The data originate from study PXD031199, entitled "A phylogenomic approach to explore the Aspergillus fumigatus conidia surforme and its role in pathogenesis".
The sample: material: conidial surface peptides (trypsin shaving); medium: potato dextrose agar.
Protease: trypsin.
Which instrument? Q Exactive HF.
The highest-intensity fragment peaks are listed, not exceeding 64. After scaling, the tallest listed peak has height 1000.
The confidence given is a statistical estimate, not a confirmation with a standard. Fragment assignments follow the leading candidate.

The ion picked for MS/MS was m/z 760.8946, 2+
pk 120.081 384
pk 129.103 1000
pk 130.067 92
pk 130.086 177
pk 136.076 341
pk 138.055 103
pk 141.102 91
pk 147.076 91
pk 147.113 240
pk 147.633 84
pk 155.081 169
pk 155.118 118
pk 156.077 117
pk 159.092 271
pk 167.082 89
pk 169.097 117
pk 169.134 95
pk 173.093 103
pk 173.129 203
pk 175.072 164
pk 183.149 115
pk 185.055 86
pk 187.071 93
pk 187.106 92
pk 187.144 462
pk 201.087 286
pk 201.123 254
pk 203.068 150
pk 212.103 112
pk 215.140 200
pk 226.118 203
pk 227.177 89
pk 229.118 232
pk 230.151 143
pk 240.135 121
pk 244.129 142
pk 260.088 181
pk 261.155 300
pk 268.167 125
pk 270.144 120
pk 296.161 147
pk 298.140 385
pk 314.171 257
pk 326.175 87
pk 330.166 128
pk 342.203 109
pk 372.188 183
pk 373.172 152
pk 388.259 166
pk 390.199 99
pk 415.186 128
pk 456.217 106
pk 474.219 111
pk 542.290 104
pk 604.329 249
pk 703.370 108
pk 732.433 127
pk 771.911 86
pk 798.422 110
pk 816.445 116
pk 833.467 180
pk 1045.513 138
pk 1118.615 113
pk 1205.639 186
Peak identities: 147.113: y1 | 261.155: y2 | 390.199: y3 | 604.329: y5 | 732.433: y6 | 833.467: y7 | 1118.615: y10 | 1205.639: y11 | 703.370: y13^2 | 203.068: b2 | 129.103: y1-H2O | 130.086: y1-NH3 | 244.129: y2-NH3 | 372.188: y3-H2O | 373.172: y3-NH3 | 816.445: y7-NH3 | 185.055: b2-H2O | 298.140: b3-H2O | 175.072: a2 | 260.088: int(SGD) | 330.166: int(DIT)
Matches:
1) DSISGDITKTIENK: very high
Mass error: +1.1 ppm
Matched intensity: 40%
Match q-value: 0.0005
Neutral mass: 1519.775 Da
Cleavage: one end was not made by the enzyme